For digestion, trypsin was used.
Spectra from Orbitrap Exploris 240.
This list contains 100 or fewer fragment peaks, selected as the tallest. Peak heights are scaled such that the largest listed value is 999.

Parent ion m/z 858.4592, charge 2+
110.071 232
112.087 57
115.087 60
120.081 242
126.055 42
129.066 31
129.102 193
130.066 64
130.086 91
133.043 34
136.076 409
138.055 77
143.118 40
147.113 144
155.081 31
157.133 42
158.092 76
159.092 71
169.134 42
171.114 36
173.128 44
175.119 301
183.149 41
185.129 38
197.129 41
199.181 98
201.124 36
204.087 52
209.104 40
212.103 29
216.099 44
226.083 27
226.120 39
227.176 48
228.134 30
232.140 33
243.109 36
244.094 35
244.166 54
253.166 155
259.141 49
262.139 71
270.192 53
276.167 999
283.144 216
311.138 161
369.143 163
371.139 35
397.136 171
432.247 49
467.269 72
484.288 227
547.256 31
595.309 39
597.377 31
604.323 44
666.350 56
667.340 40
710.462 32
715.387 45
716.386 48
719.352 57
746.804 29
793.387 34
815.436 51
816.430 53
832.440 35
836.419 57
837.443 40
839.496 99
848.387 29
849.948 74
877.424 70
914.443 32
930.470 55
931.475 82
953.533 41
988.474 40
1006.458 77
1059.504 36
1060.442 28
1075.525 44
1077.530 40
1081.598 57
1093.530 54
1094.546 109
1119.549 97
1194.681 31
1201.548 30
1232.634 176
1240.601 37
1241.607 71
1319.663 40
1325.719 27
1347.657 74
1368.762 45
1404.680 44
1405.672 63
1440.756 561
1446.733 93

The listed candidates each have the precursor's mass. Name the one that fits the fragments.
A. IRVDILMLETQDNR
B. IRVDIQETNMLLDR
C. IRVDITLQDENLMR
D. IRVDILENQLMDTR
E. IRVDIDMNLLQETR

Candidate D: IRVDILENQLMDTR. b and y ions with a match: 10 for A, 8 for B, 8 for C, 18 for D and 10 for E.

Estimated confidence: confident, 99%
Peak identities: 112.09 is imm(R-NH3), 158.09 is y1-NH3, 175.12 is y1, 199.18 is internal-IL-CO, 216.10 is internal-EN-CO, 226.08 is internal-EN-H2O, 227.18 is internal-IL, 243.11 is internal-NQ, 244.09 is internal-EN, 253.17 is b2-NH3, 259.14 is y2-NH3, 270.19 is b2, 276.17 is y2, 467.27 is b4-NH3, 484.29 is b4, 597.38 is b5, 710.46 is b6, 839.50 is b7, 849.95 is precursor-NH3 2+, 877.42 is y7, 953.53 is b8, 1006.46 is y8, 1081.60 is b9, 1119.55 is y9, 1194.68 is b10, 1232.63 is y10, 1325.72 is b11, 1347.66 is y11, 1440.76 is b12, 1446.73 is y12
Probable co-eluting peptide: YFYFYNTGLQNQR (2+, m/z 857.41): 311.14 is b2, 715.39 is y6, 816.43 is y7, 930.47 is y8, 1240.60 is y10